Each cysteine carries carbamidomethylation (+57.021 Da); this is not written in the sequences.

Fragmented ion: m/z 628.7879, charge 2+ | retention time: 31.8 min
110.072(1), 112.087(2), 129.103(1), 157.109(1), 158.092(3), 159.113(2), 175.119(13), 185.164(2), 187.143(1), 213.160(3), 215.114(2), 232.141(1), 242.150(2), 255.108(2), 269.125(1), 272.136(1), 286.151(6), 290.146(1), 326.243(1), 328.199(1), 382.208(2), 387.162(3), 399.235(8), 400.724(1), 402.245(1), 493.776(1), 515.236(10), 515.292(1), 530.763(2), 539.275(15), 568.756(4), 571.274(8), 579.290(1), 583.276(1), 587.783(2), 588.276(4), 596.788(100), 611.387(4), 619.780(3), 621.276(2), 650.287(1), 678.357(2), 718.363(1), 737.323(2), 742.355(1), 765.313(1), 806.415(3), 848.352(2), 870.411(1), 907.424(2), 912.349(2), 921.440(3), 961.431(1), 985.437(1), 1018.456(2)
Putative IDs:
1. DRDQYSM(+15.99)IGR | confident
Calculated monoisotopic mass: 1255.5615 Da; Precursor error: -0.2 ppm; Matched intensity: 72%; Bond coverage: 9 of 9; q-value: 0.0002; Observed mass: 1255.561 Da; Residues the ladder does not order: none
Ion assignments:
110.072(1) (n/a), 112.087(2) (immonium R-NH3), 129.103(1) (n/a), 157.109(1) (y1-H2O), 158.092(3) (y1-NH3), 159.113(2) (n/a), 175.119(13) (y1), 185.164(2) (n/a), 187.143(1) (n/a), 213.160(3) (n/a), 215.114(2) (y2-NH3), 232.141(1) (y2), 242.150(2) (n/a), 255.108(2) (b2-NH3), 269.125(1) (n/a), 272.136(1) (b2), 286.151(6) (n/a), 290.146(1) (y5^2+), 326.243(1) (n/a), 328.199(1) (y3-NH3), 382.208(2) (n/a), 387.162(3) (b3), 399.235(8) (n/a), 400.724(1) (n/a), 402.245(1) (n/a), 493.776(1) (n/a), 515.236(10) (n/a), 515.292(1) (y5-CH4SO), 530.763(2) (n/a), 539.275(15) (y9-CH4SO^2+), 568.756(4) (n/a), 571.274(8) (y9^2+), 579.290(1) (y5), 583.276(1) (n/a), 587.783(2) (n/a), 588.276(4) (n/a), 596.788(100) (prec-CH4SO^2+), 611.387(4) (n/a), 619.780(3) (prec-H2O^2+), 621.276(2) (n/a), 650.287(1) (n/a), 678.357(2) (y6-CH4SO), 718.363(1) (n/a), 737.323(2) (a6), 742.355(1) (y6), 765.313(1) (b6), 806.415(3) (y7-CH4SO), 848.352(2) (b7-CH4SO), 870.411(1) (y7), 907.424(2) (n/a), 912.349(2) (b7), 921.440(3) (y8-CH4SO), 961.431(1) (b8-CH4SO), 985.437(1) (y8), 1018.456(2) (b9-CH4SO)

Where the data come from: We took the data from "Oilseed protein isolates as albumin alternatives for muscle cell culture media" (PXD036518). Sample conditions: organism: Brassica napus; material: rapeseed protein isolate; extract: alkaline extraction, acid precipitation, soluble at pH 7.2, ultrafiltration 3 kDa. The proteins were cleaved with trypsin. Spectra from Orbitrap Exploris 480, fragmentation method HCD.